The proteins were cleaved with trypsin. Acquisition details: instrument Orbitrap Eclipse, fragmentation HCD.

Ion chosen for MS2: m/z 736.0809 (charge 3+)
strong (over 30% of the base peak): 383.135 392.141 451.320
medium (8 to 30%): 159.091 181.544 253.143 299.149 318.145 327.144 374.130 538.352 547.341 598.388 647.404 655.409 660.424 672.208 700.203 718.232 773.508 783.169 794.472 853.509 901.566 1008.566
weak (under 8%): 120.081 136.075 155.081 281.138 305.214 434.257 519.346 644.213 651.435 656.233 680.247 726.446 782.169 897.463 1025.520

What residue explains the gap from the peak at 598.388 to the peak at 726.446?
It works out to 128.058, which fits glutamine (Q) (residue mass 128.059).

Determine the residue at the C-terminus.
It is lysine (K).

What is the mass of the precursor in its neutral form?
A neutral mass of 2205.221 Da follows from (m/z − 1.00728) × 3.

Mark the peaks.
451.320 = y1, 598.388 = y2, 726.446 = y3, 434.257 = b1, 547.341 = b2, 660.424 = b3, 773.508 = b4, 901.566 = b5, 519.346 = a2, 318.145 = PGY internal, 120.081 = imm. F, 136.075 = imm. Y, 305.214 = tag ion

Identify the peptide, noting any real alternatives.
- (tmtpro)-ELIIQPGYMMQFK(tmtpro) (99%)